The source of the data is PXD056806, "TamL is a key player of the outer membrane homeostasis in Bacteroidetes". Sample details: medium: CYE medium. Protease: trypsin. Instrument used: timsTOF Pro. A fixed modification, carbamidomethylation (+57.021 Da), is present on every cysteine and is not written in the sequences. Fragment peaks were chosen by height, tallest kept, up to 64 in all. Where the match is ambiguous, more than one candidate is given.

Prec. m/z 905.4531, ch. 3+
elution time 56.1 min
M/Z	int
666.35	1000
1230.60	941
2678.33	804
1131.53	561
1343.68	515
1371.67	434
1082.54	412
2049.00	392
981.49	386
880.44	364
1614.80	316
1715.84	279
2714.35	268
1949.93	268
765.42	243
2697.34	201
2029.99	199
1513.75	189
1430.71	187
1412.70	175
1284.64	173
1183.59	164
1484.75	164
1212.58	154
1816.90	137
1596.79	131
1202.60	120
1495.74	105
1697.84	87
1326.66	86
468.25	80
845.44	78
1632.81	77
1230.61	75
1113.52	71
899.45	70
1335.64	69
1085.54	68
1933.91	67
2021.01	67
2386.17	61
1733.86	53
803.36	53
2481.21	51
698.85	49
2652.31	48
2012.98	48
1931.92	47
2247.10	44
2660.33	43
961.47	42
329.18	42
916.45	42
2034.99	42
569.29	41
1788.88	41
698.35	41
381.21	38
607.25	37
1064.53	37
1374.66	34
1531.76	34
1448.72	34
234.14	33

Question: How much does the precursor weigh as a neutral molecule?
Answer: (m/z − 1.00728) × 3 = 2713.337 Da.

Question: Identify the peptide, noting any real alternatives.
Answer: NTITKTDADGNVISTTTTDVPTSFSK, very high, 98%

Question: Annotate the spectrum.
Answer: 666.35 (y6) | 1230.60 (b12) | 1131.53 (b11) | 1343.68 (b13) | 1371.67 (y13) | 1082.54 (y10) | 2049.00 (b20) | 981.49 (y9) | 880.44 (y8) | 1614.80 (b16-H2O) | 1715.84 (b17-H2O) | 2714.35 (p) | 1949.93 (b19) | 765.42 (y7) | 1513.75 (b15-H2O) | 1430.71 (b14) | 1412.70 (b14-H2O) | 1284.64 (y12) | 1183.59 (y11) | 1484.75 (y14) | 1212.58 (b12-H2O) | 1816.90 (b18-H2O) | 1202.60 (a12) | 1326.66 (b13-NH3) | 468.25 (y4) | 845.44 (b8) | 1632.81 (b16) | 1113.52 (b11-H2O) | 899.45 (p-H2O+++) | 2021.01 (a20) | 2386.17 (y23) | 1733.86 (b17) | 2481.21 (b24) | 1931.92 (b19-H2O) | 2247.10 (b22) | 329.18 (b3) | 569.29 (y5) | 381.21 (y3) | 1064.53 (y10-H2O) | 1531.76 (b15) | 234.14 (y2)

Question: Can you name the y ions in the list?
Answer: y2, y3, y4, y5, y6, y7, y8, y9, y10, y11, y12, y13, y14 and y23.